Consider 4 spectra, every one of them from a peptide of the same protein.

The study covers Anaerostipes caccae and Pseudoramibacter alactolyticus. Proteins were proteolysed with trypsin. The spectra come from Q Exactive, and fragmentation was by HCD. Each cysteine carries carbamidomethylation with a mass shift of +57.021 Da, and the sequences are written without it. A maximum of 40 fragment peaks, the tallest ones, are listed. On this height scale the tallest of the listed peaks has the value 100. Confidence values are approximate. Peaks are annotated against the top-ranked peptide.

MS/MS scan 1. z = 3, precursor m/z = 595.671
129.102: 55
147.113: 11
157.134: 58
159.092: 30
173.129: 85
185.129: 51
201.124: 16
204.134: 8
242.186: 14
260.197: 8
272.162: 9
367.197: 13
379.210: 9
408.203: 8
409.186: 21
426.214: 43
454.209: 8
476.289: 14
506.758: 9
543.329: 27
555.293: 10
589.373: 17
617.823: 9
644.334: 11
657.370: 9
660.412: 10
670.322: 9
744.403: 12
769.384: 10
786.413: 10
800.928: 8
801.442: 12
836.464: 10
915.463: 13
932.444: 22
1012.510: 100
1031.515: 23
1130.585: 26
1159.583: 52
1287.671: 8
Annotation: y8 at 1012.510; internal-LS-28 at 173.129; a2 at 157.134; y1-18 at 129.102; y9 at 1159.583; b2 at 185.129; imm. W at 159.092; y4 at 543.329; internal-LS at 201.124; y2-18 at 242.186; internal-SLKF at 476.289; y7 at 915.463; y12^2 at 744.403; y10^2 at 644.334; y1 at 147.113; y14^2 at 836.464; y6-17 at 769.384; y6 at 786.413; y5 at 657.370; internal-ALS at 272.162; y8^2 at 506.758; y2 at 260.197; y10 at 1287.671
Possible sequences:
- IALSLKFPEENPWLK (very high, 99%)

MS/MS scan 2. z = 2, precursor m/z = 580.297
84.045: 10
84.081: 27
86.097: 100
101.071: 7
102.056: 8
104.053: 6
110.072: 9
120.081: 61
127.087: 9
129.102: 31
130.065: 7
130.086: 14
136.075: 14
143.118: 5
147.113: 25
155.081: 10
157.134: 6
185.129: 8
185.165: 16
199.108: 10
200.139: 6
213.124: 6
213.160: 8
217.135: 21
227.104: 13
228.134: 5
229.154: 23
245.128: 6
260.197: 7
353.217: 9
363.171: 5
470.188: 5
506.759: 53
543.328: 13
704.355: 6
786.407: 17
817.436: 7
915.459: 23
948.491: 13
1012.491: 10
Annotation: imm. L/I at 86.097; imm. F at 120.081; y8^2 at 506.759; y1-18 at 129.102; imm. K-17 at 84.081; y1 at 147.113; y7 at 915.459; a2 at 217.135; y6 at 786.407; y1-17 at 130.086; y4 at 543.328; internal-PE at 227.104; internal-PE-28 at 199.108; imm. E-18 at 84.045; imm. E at 102.056; y2 at 260.197; b2 at 245.128; internal-PEEN at 470.188
Possible sequences:
- FPEENPWLK (very high, 99%)

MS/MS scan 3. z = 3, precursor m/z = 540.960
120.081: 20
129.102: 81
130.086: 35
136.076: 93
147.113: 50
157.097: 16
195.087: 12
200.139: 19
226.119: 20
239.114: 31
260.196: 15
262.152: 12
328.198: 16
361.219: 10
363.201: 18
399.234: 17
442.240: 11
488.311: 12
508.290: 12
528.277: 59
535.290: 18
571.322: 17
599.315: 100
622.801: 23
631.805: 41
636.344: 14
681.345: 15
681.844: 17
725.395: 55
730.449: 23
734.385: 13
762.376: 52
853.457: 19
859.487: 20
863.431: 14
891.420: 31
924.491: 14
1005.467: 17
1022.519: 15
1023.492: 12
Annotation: b5 at 599.315; imm. Y at 136.076; y1-18 at 129.102; b4 at 528.277; b6 at 762.376; y1 at 147.113; b10^2 at 631.805; y1-17 at 130.086; b7 at 891.420; b10-18^2 at 622.801; y6 at 730.449; y7 at 859.487; b3 at 399.234; b8 at 1005.467; b11^2 M+1 at 681.844; a5 at 571.322; y2 at 260.196; b11^2 at 681.345; a7 at 863.431; a6 at 734.385; y4 at 488.311
Possible sequences:
- RLEEAYENKEVLK (very high, 99%)

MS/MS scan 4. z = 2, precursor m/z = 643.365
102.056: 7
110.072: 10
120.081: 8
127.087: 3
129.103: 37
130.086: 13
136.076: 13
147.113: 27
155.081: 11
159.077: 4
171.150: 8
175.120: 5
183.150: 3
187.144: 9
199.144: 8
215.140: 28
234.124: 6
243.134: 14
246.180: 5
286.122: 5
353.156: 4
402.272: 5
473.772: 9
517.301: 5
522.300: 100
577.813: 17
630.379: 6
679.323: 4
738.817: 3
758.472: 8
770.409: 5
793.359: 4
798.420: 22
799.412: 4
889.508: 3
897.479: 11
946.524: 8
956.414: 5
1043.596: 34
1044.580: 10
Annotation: y10^2 at 522.300; y1-18 at 129.103; y10 at 1043.596; a2 at 215.140; y1 at 147.113; y11-18^2 at 577.813; b2 at 243.134; y1-17 at 130.086; internal-PG at 155.081; y9^2 at 473.772; y7 at 758.472; internal-VV at 199.144; y9 at 946.524; internal-VV-28 at 171.150; imm. E at 102.056; y6 at 630.379; y4 at 402.272; internal-PGM at 286.122; y5 at 517.301; y2 at 246.180; y8 at 889.508; internal-PG-28 at 127.087
Possible sequences:
- IEPGMKIDGVVK (very high, 99%)

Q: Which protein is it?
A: 4-hydroxy-3-methylbut-2-enyl diphosphate reductase (ispH, B0MJ43, Anaerostipes caccae).

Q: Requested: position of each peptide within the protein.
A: RLEEAYENKEVLK (375-387), IEPGMKIDGVVK (467-478), IALSLKFPEENPWLK (531-545), FPEENPWLK (537-545).

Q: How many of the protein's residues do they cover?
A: Of the 633 residues in the protein, the peptides cover 40, or 6%.